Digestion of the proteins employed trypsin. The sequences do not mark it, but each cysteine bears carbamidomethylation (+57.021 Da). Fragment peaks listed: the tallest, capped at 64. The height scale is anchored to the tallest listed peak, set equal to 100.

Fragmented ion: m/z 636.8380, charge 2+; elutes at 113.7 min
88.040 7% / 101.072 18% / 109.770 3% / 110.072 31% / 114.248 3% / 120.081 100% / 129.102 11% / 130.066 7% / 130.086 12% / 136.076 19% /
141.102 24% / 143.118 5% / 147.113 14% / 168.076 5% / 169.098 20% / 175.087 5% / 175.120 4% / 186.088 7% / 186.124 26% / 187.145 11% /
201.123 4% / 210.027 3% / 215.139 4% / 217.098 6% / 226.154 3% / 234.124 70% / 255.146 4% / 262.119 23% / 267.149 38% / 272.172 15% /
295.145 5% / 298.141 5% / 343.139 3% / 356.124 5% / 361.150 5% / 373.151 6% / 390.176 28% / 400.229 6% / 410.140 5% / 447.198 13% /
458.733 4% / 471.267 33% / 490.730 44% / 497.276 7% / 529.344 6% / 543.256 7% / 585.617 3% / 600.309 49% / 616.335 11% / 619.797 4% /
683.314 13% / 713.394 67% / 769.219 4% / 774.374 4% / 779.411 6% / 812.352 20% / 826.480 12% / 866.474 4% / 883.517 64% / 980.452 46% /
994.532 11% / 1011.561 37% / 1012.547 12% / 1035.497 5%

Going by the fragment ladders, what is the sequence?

The precursor ion (m/z 636.8380, charge 2+) has a neutral mass of 1271.661 Da.

Start at 19.018 (water plus a proton) and follow the y series from the C-terminus:
y1 175.120: +156.102 = R
y2 272.172: +97.052 = P
y3 400.229: +128.057 = Q
y4 471.267: +71.038 = A
y5 600.309: +129.042 = E
y6 713.394: +113.085 = L/I
y7 826.480: +113.086 = L/I
y9 1011.561: +185.081 = maybe A + N, or G + Q; order not shown
From: last y ion; to: whole peptide (MH+); difference: 261.11 = maybe F + N; order not shown

b series, N-terminal end first, starting from the mass of a proton (1.007):
b2 262.119: +261.112 = maybe F + N; order not shown
b3 390.176: +128.057 = Q
b4 447.198: +57.022 = G

Result: [261.112]QGLLEAQPR, incomplete where a mass is shown. Mass does not tell L from I, so L stands for either.

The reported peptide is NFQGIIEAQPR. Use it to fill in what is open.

261.112: NF, 261.111 by calculation
Calculated mass 1271.662 Da; observed 1271.661 Da.

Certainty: 99%
Fragment matches: 101.072 = imm Q; 120.081 = imm F; 175.120 = y1; 186.088 = QG internal; 234.124 = a2; 255.146 = y2-NH3; 262.119 = b2; 272.172 = y2; 373.151 = b3-NH3; 390.176 = b3; 400.229 = y3; 447.198 = b4; 471.267 = y4; 497.276 = y9-H2O^2+; 543.256 = b5-NH3; 600.309 = y5; 713.394 = y6; 826.480 = y7; 866.474 = y8-NH3; 994.532 = y9-NH3; 1011.561 = y9